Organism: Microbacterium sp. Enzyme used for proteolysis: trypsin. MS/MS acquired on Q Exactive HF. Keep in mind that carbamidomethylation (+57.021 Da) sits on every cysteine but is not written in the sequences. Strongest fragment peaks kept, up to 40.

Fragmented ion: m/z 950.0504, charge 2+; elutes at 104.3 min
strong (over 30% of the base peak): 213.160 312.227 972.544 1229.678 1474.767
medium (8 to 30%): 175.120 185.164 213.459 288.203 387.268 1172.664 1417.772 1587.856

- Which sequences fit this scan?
  VIVLGSTGSIGTQALDVIR
Probability correct: 99%

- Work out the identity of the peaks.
    175.120 y_1
  185.164 a_2
  213.160 b_2
  288.203 y_2
  312.227 b_3
  387.268 y_3
  972.544 y_9
  1172.664 y_11
  1229.678 y_12
  1417.772 y_14
  1474.767 y_15
  1587.856 y_16